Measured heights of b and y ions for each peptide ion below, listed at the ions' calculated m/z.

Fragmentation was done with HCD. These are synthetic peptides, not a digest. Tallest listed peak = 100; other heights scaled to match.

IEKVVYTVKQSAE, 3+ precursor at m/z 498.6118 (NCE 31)
<peaks>
mz=148.060 int=100 "y1"
mz=219.098 int=11 "y2"
mz=243.134 int=21 "b2"
mz=285.186 int=3 "b5++"
mz=306.130 int=1 "y3"
mz=331.179 int=2 "y6++"
mz=366.718 int=4 "b6++"
mz=371.229 int=9 "b3"
mz=417.242 int=4 "b7++"
mz=434.188 int=6 "y4"
mz=470.297 int=23 "b4"
mz=562.283 int=42 "y5"
mz=569.366 int=24 "b5"
mz=594.853 int=6 "b10++"
mz=626.351 int=5 "y11++"
mz=638.369 int=10 "b11++"
mz=661.352 int=23 "y6"
mz=673.888 int=6 "b12++"
mz=690.872 int=6 "y12++"
mz=732.429 int=12 "b6"
mz=762.399 int=18 "y7"
mz=833.477 int=9 "b7"
mz=925.463 int=6 "y8"
mz=932.545 int=8 "b8"
mz=1024.531 int=2 "y9"
mz=1123.599 int=2 "y10"
</peaks>

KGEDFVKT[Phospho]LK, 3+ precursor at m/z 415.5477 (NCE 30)
<peaks>
mz=147.113 int=100 "y1"
mz=186.124 int=7 "b2"
mz=260.197 int=52 "y2"
mz=285.157 int=5 "y4++"
mz=315.166 int=10 "b3"
mz=408.225 int=12 "y6++"
mz=430.193 int=64 "b4"
mz=558.770 int=14 "y9++"
mz=569.306 int=31 "y4"
mz=577.262 int=40 "b5"
mz=676.330 int=33 "b6"
mz=804.425 int=24 "b7"
mz=815.443 int=7 "y6"
</peaks>

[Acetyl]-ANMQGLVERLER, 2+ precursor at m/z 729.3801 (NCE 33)
<peaks>
mz=175.119 int=100 "y1"
mz=228.098 int=75 "b2"
mz=304.162 int=8 "y2"
mz=359.138 int=35 "b3"
mz=401.233 int=3 "y6++"
mz=417.246 int=12 "y3"
mz=486.285 int=10 "y8++"
mz=487.197 int=6 "b4"
mz=544.218 int=33 "b5"
mz=550.315 int=9 "y9++"
mz=573.347 int=17 "y4"
mz=615.835 int=17 "y10++"
mz=642.324 int=3 "b11++"
mz=657.302 int=9 "b6"
mz=672.856 int=11 "y11++"
mz=702.389 int=6 "y5"
mz=756.371 int=4 "b7"
mz=971.563 int=9 "y8"
mz=1041.515 int=8 "b9"
mz=1099.622 int=5 "y9"
mz=1154.599 int=5 "b10"
mz=1283.641 int=32 "b11"
</peaks>